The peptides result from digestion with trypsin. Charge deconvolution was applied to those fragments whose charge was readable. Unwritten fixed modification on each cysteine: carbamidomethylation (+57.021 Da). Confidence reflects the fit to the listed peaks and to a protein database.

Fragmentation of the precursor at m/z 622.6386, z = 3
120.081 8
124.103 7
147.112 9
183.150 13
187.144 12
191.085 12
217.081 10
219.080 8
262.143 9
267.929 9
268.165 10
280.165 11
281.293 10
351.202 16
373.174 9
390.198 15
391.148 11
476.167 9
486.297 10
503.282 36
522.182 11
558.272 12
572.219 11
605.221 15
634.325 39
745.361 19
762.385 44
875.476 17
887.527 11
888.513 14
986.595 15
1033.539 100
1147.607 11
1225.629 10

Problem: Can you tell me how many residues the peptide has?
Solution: Residue count: 17.

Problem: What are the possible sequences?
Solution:
  MSSTDTPLGTLQMLQDK - 99%

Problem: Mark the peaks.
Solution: y1 at 147.112; a2 at 191.085; int(TD) at 217.081; b2 at 219.080; y2 at 262.143; int(PLG) at 268.165; y3-NH3 at 373.174; y3 at 390.198; int(SSTD) at 391.148; y4 at 503.282; b5 at 522.182; b6-H2O at 605.221; y5 at 634.325; y6-NH3 at 745.361; y6 at 762.385; y7 at 875.476; y9 at 1033.539

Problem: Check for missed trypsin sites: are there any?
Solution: Zero.

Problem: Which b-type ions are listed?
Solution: b2 and b5.

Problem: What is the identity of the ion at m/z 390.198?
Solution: Assignment for m/z 390.198: y3, i.e. the last 3 residues (QDK), charge 1+.

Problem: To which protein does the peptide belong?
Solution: SFRICE_010674 (SFRICE_010674, A0A2H1VV49, Spodoptera frugiperda), residues 744 to 760; the same sequence is also encoded elsewhere (other genes: 2).